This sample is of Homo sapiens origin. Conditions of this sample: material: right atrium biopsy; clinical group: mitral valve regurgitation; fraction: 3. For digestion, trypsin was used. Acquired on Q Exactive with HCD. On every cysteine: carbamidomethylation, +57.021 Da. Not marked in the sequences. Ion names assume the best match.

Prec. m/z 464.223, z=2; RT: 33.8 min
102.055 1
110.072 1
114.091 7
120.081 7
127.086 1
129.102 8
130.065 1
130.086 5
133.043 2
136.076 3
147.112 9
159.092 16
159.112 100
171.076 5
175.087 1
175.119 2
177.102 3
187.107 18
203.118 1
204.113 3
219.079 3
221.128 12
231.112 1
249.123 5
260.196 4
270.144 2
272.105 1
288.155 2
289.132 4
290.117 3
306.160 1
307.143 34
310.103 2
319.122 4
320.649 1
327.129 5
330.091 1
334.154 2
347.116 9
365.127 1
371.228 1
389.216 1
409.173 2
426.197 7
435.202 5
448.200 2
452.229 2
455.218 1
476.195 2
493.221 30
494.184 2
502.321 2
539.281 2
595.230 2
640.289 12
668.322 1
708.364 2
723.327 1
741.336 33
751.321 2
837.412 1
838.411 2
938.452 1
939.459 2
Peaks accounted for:
| m/z | ion |
|---|---|
| 147.11 | y1 +K |
| 307.14 | y2 +C |
| 493.22 | y3 +W |
| 640.29 | y4 +F |
| 320.65 | y4++ |
| 741.34 | y5 +T |
| 187.11 | b2 +SV |
| 288.16 | b3 +T |
| 129.10 | y1-H2O |
| 130.09 | y1-NH3 |
| 289.13 | y2-H2O |
| 290.12 | y2-NH3 |
| 476.20 | y3-NH3 |
| 723.33 | y5-H2O |
| 270.14 | b3-H2O |
| 159.11 | a2 |
| 455.22 | parent-H2O++ |
| 221.13 | internal-TF-CO |
| 231.11 | internal-TF-H2O |
| 249.12 | internal-TF |
| 306.16 | internal-FW-CO |
| 319.12 | internal-WC-CO |
| 334.15 | internal-FW |
| 347.12 | internal-WC |
| 435.20 | internal-TFW |
| 494.18 | internal-FWC |
| 595.23 | internal-TFWC |
| 120.08 | imm(F) |
| 133.04 | imm(C(cam)) |
| 159.09 | imm(W) |
Putative peptide: SVTFWCK
Confidence: very strong
Calculated monoisotopic mass: 926.4320 Da | Bonds covered: 5 of 6 | Neutral mass: 926.431 Da | Residues the ladder does not order: S1-V2